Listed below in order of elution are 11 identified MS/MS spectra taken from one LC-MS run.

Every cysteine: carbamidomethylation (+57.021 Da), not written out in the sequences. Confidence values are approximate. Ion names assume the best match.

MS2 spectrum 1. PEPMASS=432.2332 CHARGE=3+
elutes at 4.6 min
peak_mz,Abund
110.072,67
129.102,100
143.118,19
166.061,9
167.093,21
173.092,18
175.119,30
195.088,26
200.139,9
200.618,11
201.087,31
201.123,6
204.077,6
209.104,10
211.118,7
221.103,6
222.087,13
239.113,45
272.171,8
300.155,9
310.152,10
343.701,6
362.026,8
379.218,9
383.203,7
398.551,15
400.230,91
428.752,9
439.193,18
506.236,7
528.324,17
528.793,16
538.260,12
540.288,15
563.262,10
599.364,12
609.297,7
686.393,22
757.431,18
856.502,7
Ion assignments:
m/z 400.230: y3
m/z 110.072: immonium H
m/z 239.113: b2
m/z 201.087: int AE
m/z 175.119: y1
m/z 686.393: y6
m/z 757.431: y7
m/z 173.092: int AE-CO
m/z 439.193: b4
m/z 528.324: y4
m/z 528.793: y10++
m/z 398.551: y11+++
m/z 599.364: y5
m/z 538.260: b5
m/z 200.618: y3++
m/z 310.152: b3
m/z 209.104: int HA
m/z 428.752: y8++
m/z 200.139: int AK
m/z 300.155: int AEV
m/z 379.218: y7++
m/z 856.502: y8
m/z 211.118: a2
m/z 383.203: y3-NH3
m/z 609.297: b6
m/z 343.701: y6++
m/z 201.123: y3++ iso1
m/z 221.103: b2-H2O
Sequence: THAEVASAKPQR (prob. 0.99)
Formula: C54H91N19O18
Calculated mass: 1293.6789 Da
Precursor error: -0.9 ppm
Explained intensity: 68%
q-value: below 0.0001
Organism: Myxococcus xanthus
Precursor neutral mass: 1293.678 Da

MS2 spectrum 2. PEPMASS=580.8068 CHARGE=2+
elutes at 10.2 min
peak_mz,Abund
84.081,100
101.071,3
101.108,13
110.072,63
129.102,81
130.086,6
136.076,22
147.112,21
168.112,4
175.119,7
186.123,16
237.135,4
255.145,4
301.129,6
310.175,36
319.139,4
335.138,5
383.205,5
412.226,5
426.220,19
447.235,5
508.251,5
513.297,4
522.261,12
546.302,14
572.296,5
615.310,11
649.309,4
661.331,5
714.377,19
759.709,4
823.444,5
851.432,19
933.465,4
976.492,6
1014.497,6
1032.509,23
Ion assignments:
m/z 84.081: immonium K-NH3
m/z 129.102: y1-H2O
m/z 110.072: immonium H
m/z 310.175: y2
m/z 1032.509: y9
m/z 136.076: immonium Y
m/z 147.112: y1
m/z 851.432: b8
m/z 426.220: b8++
m/z 714.377: b7
m/z 186.123: b2
m/z 546.302: y4
m/z 101.108: a1
m/z 615.310: b6
m/z 130.086: y1-NH3
m/z 301.129: int HY
m/z 1014.497: b9
m/z 572.296: precursor-NH3++
m/z 447.235: y3
m/z 823.444: a8
m/z 661.331: y5
m/z 383.205: b4-H2O
m/z 168.112: b2-H2O
m/z 237.135: int VH
Sequence: KGNTVDVHYK (prob. 0.99)
Formula: C51H81N15O16
Calculated mass: 1159.5986 Da
Precursor error: +0.4 ppm
Explained intensity: 89%
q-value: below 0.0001
Organism: Myxococcus xanthus
Precursor neutral mass: 1159.599 Da

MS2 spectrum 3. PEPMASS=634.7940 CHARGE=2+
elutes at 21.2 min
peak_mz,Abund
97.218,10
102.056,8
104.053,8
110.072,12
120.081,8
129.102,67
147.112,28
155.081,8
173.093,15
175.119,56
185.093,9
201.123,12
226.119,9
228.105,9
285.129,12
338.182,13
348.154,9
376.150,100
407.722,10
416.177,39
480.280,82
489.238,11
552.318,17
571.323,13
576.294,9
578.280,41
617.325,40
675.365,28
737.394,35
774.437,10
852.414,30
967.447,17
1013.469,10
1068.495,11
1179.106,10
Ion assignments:
m/z 175.119: y1
m/z 737.394: y6
m/z 852.414: y7
m/z 967.447: y8
m/z 552.318: y4
m/z 173.093: a2
m/z 338.182: y2
m/z 1068.495: y9
m/z 102.056: a1
Sequence: EATDDGQTLYR (prob. 0.99)
Formula: C52H81N15O22
Calculated mass: 1267.5681 Da
Precursor error: +4.2 ppm
Explained intensity: 25%
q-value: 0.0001
Organism: Myxococcus xanthus
Precursor neutral mass: 1267.573 Da
Apparently also in the isolation window: RVTVDKDNTTVVDGVGTK [z=3] - y1 147.112, b5 571.323, y6 576.294, y7 675.365, y8 774.437

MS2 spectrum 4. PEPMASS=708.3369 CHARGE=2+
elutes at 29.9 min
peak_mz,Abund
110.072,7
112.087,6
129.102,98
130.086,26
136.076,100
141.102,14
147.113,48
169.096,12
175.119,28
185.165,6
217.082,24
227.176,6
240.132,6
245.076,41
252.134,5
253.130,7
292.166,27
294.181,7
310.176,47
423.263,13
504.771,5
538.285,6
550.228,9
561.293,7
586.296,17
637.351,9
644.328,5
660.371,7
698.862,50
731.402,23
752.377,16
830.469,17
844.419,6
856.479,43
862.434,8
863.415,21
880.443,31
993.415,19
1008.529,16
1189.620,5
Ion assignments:
m/z 136.076: immonium Y
m/z 129.102: y1-H2O
m/z 147.113: y1
m/z 310.176: y2
m/z 245.076: b2
m/z 880.443: y7
m/z 292.166: y2-H2O
m/z 130.086: y1-NH3
m/z 217.082: a2
m/z 863.415: y7-NH3
m/z 993.415: b8
m/z 586.296: y9++
m/z 1008.529: y8
m/z 752.377: y6
m/z 423.263: y3
m/z 637.351: y5
m/z 862.434: y7-H2O
m/z 538.285: y4
m/z 504.771: y8++
Sequence: DEYKQDVDIYK (prob. 0.99)
Formula: C63H94N14O23
Calculated mass: 1414.6616 Da
Precursor error: -1.7 ppm
Explained intensity: 67%
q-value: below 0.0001
Organism: Myxococcus xanthus
Precursor neutral mass: 1414.659 Da

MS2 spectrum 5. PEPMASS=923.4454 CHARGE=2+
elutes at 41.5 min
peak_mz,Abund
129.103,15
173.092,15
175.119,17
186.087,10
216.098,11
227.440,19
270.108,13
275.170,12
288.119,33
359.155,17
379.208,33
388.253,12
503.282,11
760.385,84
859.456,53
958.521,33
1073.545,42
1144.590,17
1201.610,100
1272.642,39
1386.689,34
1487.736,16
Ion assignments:
m/z 1201.610: y12
m/z 760.385: y7
m/z 859.456: y8
m/z 1073.545: y10
m/z 1272.642: y13
m/z 1386.689: y14
m/z 288.119: b3
m/z 958.521: y9
m/z 359.155: b4
m/z 1144.590: y11
m/z 1487.736: y15
m/z 129.103: y1-H2O
m/z 173.092: b2
m/z 270.108: b3-H2O
m/z 388.253: y3
m/z 275.170: y2
m/z 216.098: int TN
m/z 503.282: y4
m/z 186.087: int NA
Sequence: ATDATNAGADVVGAEDLQK (prob. 0.99)
Formula: C75H124N22O32
Calculated mass: 1844.8752 Da
Precursor error: +0.6 ppm
Explained intensity: 89%
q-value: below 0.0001
Organism: Myxococcus xanthus
Precursor neutral mass: 1844.876 Da

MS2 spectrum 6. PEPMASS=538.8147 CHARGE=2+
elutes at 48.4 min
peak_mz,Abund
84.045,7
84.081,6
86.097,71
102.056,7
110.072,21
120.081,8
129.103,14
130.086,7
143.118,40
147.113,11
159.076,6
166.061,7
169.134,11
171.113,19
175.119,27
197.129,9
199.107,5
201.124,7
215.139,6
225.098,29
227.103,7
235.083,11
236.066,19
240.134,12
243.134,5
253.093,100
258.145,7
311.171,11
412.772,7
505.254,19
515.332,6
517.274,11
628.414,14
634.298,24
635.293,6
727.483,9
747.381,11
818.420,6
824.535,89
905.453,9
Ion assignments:
m/z 253.093: b2
m/z 824.535: y7
m/z 86.097: immonium L/I
m/z 225.098: a2
m/z 175.119: y1
m/z 110.072: immonium H
m/z 628.414: y5
m/z 235.083: b2-H2O
m/z 169.134: int PV-CO
m/z 197.129: int PV
m/z 727.483: y6
m/z 412.772: y7++
m/z 515.332: y4
Sequence: DHPVLLNLR (prob. 0.99)
Formula: C48H81N15O13
Calculated mass: 1075.6138 Da
Precursor error: +0.9 ppm
Explained intensity: 58%
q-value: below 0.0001
Organism: Myxococcus xanthus
Precursor neutral mass: 1075.615 Da
Apparently also in the isolation window: GLSAIEGAMAR [z=2] - b2 171.113, b3 258.145, y5 505.254, y6 634.298, y7 747.381, y8 818.420, y9 905.453

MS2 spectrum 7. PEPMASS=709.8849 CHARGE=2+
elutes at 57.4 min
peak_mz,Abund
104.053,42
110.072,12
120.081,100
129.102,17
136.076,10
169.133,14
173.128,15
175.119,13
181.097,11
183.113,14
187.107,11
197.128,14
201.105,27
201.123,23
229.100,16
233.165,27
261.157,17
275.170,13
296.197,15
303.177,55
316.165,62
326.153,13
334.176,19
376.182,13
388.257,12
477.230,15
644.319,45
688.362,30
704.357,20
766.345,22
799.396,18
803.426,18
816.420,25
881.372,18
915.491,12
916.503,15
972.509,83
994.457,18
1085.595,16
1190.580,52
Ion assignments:
m/z 120.081: immonium F
m/z 972.509: y10
m/z 316.165: b3-H2O
m/z 688.362: y7
m/z 233.165: int FI-CO
m/z 816.420: y8
m/z 201.123: y2-NH3
m/z 334.176: b3
m/z 799.396: y8-NH3
m/z 129.102: y1-H2O
m/z 261.157: int FI
m/z 1085.595: y11
m/z 275.170: y3
m/z 915.491: y9
m/z 388.257: y4
m/z 187.107: b2
Sequence: VSFIGVQGNELGAK (prob. 0.99)
Formula: C63H103N17O20
Calculated mass: 1417.7565 Da
Precursor error: -0.9 ppm
Explained intensity: 49%
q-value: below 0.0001
Organism: Myxococcus xanthus
Precursor neutral mass: 1417.755 Da
Apparently also in the isolation window: MPPVIDGFSGDQR [z=2] - y1 175.119, b2 229.100, y2 303.177, b3 326.153, y7 766.345, y8 881.372, y9 994.457, y11 1190.580

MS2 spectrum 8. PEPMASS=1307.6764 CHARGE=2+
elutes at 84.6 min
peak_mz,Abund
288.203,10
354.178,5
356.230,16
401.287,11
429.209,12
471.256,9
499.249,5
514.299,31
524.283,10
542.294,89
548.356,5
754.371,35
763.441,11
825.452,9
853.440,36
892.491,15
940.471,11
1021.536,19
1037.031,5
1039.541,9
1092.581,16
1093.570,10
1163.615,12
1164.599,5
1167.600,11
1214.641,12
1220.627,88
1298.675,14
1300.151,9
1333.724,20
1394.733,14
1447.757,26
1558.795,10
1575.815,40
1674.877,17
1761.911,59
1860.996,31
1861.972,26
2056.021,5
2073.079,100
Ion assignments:
m/z 2073.079: y19
m/z 542.294: b6
m/z 1220.627: y11
m/z 1761.911: y16
m/z 1575.815: y14
m/z 853.440: b9
m/z 754.371: b8
m/z 1860.996: y17
m/z 514.299: a6
m/z 1447.757: y13
m/z 1333.724: y12
m/z 1021.536: y8
m/z 1674.877: y15
m/z 1092.581: y9
m/z 356.230: int KGGL
m/z 892.491: y7
m/z 1298.675: precursor-H2O++
m/z 1394.733: b14
m/z 1163.615: y10
m/z 429.209: b5
m/z 1214.641: y23++
m/z 763.441: y6
m/z 940.471: b10
m/z 401.287: y3
m/z 1167.600: b12
m/z 524.283: b6-H2O
m/z 288.203: y2
m/z 1093.570: y20++
m/z 1558.795: y14-NH3
m/z 825.452: a9
m/z 1039.541: b11
m/z 2056.021: y19-NH3
m/z 548.356: y4
m/z 354.178: b4-H2O
m/z 1037.031: y19++
Sequence: ADKGGLPDVSVQNIGAAEENTFLLR (prob. 0.99)
Formula: C113H184N32O39
Calculated mass: 2613.3398 Da
Precursor error: -0.6 ppm
Explained intensity: 94%
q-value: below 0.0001
Organism: Myxococcus xanthus
Precursor neutral mass: 2613.338 Da

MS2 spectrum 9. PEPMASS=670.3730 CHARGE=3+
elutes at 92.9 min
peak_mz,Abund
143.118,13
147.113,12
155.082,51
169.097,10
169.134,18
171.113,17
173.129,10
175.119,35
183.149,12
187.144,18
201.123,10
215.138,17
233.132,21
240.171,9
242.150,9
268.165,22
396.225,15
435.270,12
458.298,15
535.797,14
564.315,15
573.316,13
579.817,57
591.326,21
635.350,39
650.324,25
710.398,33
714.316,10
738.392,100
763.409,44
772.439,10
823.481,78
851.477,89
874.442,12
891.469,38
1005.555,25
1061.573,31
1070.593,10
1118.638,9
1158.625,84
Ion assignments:
m/z 738.392: b6
m/z 851.477: b7
m/z 1158.625: y10
m/z 823.481: a7
m/z 579.817: y10++
m/z 155.082: int PG
m/z 763.409: y6
m/z 635.350: y5
m/z 891.469: y7
m/z 175.119: y1
m/z 710.398: a6
m/z 1061.573: y9
m/z 1005.555: b9
m/z 268.165: int IPG
m/z 591.326: b5
m/z 171.113: int GL
m/z 564.315: y4
m/z 396.225: int PGLQ
m/z 573.316: b5-H2O
m/z 143.118: int GL-CO
m/z 435.270: y3
m/z 874.442: y7-NH3
m/z 242.150: int LQ
m/z 1118.638: b10
Sequence: RIFSSFIPGLQQAEFLR (prob. 0.99)
Formula: C94H145N25O24
Calculated mass: 2008.0894 Da
Precursor error: +3.8 ppm
Explained intensity: 80%
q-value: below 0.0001
Organism: Myxococcus xanthus
Precursor neutral mass: 2008.097 Da

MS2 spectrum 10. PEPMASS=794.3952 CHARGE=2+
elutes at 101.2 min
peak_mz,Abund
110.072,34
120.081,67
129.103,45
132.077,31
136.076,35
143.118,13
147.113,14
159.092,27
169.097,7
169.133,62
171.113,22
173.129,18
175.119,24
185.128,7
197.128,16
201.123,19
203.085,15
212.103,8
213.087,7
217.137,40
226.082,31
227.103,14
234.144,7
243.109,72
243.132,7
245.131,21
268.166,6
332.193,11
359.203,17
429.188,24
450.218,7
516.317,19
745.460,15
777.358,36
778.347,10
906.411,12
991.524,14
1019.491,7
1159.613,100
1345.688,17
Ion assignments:
m/z 1159.613: y11
m/z 243.109: b2
m/z 226.082: b2-NH3
m/z 159.092: immonium W
m/z 429.188: b3
m/z 175.119: y1
m/z 1345.688: y12
m/z 745.460: y7
m/z 991.524: y9
Sequence: NQWPAMDVLASLSR (prob. 0.90)
Formula: C69H110N20O21S
Calculated mass: 1586.7875 Da
Precursor error: -7.3 ppm
Explained intensity: 34%
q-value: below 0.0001
Organism: Myxococcus xanthus
Precursor neutral mass: 1586.776 Da

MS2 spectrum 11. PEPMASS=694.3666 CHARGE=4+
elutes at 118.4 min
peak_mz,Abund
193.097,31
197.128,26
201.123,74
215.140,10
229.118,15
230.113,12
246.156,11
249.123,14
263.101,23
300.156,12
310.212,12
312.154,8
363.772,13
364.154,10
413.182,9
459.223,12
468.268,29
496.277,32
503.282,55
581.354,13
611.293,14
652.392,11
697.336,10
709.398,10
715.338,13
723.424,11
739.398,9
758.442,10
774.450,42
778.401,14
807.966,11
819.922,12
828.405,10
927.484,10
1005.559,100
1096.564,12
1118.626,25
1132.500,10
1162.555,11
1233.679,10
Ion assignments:
m/z 1005.559: y10
m/z 503.282: y10++
m/z 496.277: int PVLAD
m/z 468.268: y4
m/z 1118.626: y11
m/z 581.354: y5
m/z 715.338: b7
m/z 310.212: int PVL
m/z 300.156: int ADI
m/z 723.424: y7
m/z 652.392: y6
m/z 709.398: y14++
m/z 697.336: b7-H2O
m/z 1233.679: y12
m/z 413.182: b4-NH3
Sequence: QMGLVADIFDAPVLADLPGQAAIGHVR (prob. 0.90)
Formula: C124H200N34O36S
Calculated mass: 2773.4585 Da
Precursor error: -7.6 ppm
Explained intensity: 45%
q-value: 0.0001
Organism: Myxococcus xanthus
Precursor neutral mass: 2773.437 Da

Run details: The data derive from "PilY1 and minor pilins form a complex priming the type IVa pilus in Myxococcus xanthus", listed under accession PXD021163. Species sampled: Myxococcus xanthus DK 1622. Conditions of this sample: strain: DK1622 derivative. Protease used: trypsin. The peptides were measured on Q Exactive.